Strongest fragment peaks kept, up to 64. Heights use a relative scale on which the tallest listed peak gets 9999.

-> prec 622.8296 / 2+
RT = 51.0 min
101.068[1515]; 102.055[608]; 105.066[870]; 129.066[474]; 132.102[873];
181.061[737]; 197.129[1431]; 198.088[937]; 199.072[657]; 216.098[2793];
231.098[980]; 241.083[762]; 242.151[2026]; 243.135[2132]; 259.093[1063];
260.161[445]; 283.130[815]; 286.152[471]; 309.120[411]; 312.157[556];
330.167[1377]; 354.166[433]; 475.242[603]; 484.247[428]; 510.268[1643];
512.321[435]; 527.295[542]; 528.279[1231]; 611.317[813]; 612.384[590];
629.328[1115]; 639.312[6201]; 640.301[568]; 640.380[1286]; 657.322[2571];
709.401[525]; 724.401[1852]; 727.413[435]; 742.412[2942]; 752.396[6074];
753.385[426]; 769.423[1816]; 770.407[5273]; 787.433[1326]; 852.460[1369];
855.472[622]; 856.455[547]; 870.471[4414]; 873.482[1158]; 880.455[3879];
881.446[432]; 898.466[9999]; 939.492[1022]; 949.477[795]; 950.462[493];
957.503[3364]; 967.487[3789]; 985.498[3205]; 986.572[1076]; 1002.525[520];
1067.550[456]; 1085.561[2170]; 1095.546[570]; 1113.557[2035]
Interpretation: EEIRELQSQI - 0.99
Monoisotopic mass: 1243.6408 Da | Precursor mass error: +3.1 ppm | Cleavages seen: 8 of 9 | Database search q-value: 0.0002 | Taxon: Homo sapiens | Order not shown by the fragments: none
Fragment annotation: a1+ 102.055, y1+ 132.102, QS-H2O internal 198.088, QS internal 216.098, a2+ 231.098, b2-H2O+ 241.083, y2-H2O+ 242.151, y2-NH3+ 243.135, b2+ 259.093, y2+ 260.161, RE internal 286.152, y3-NH3+ 330.167, b3-H2O+ 354.166, b8-H2O++ 484.247, b4-H2O+ 510.268, IREL internal 512.321, RELQ internal 527.295, b4+ 528.279, a5+ 629.328, b5-H2O+ 639.312, b5-NH3+ 640.301, b5+ 657.322, a6+ 742.412, b6-H2O+ 752.396, b6-NH3+ 753.385, b6+ 770.407, y7-H2O+ 855.472, y7-NH3+ 856.455, a7+ 870.471, y7+ 873.482, b7-H2O+ 880.455, b7-NH3+ 881.446, b7+ 898.466, a8+ 957.503, b8-H2O+ 967.487, b8+ 985.498, y8+ 986.572, a9+ 1085.561, b9-H2O+ 1095.546, b9+ 1113.557

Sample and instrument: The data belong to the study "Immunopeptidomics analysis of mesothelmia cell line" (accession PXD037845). Organism(s): Homo sapiens. No protease was used to prepare these peptides. Analysis was carried out on Orbitrap Fusion.